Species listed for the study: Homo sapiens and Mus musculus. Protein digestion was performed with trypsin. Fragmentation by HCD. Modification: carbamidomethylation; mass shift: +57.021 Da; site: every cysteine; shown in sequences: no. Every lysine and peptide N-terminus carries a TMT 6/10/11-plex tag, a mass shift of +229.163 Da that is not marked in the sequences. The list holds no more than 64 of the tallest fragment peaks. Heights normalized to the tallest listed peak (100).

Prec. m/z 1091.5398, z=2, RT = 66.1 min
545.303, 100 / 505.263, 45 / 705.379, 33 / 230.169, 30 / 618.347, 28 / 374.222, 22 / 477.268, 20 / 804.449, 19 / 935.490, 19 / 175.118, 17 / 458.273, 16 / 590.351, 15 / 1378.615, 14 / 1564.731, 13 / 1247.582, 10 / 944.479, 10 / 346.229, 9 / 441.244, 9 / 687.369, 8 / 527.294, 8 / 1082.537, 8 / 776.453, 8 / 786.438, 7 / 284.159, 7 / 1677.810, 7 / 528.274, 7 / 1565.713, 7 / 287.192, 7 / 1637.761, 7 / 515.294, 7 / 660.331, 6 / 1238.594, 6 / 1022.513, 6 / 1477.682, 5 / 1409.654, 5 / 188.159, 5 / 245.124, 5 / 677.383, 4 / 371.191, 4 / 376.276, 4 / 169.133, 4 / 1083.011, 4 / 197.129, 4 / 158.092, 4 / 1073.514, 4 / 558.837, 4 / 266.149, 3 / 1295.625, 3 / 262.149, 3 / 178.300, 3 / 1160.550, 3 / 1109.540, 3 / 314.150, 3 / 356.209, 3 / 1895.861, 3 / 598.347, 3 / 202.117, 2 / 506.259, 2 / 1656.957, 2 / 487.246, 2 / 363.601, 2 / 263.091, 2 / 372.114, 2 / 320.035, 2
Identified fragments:
- 158.092: y1-NH3
- 169.133: int PV-CO
- 175.118: y1
- 197.129: int PV
- 230.169: intact tag
- 245.124: y2-NH3
- 262.149: y2
- 266.149: int SPV-H2O
- 284.159: int SPV
- 287.192: b1
- 346.229: a2
- 356.209: b2-H2O
- 371.191: int SPVS
- 374.222: b2
- 441.244: y4-NH3
- 458.273: y4
- 477.268: a3
- 487.246: b3-H2O
- 505.263: b3
- 527.294: y5-H2O
- 528.274: y5-NH3
- 545.303: y5
- 590.351: a4
- 618.347: b4
- 660.331: y6
- 677.383: a5
- 687.369: b5-H2O
- 705.379: b5
- 776.453: a6
- 786.438: b6-H2O
- 804.449: b6
- 935.490: b7
- 944.479: y9
- 1022.513: b8
- 1073.514: y10
- 1082.537: precursor-H2O++
- 1083.011: precursor-NH3++
- 1109.540: b9
- 1160.550: y11
- 1238.594: b10
- 1247.582: y12
- 1295.625: b11
- 1378.615: y13
- 1409.654: b12
- 1477.682: y14
- 1564.731: y15
- 1637.761: b14
- 1677.810: y16
- 1895.861: y18
Candidate: GSMISVMSSEGNIDSPVSR
Certainty: 99%
Elemental formula: C86[13C]4H153N24[15N]O33S2
Intensity explained: 92%
Order not shown by the fragments: P16-V17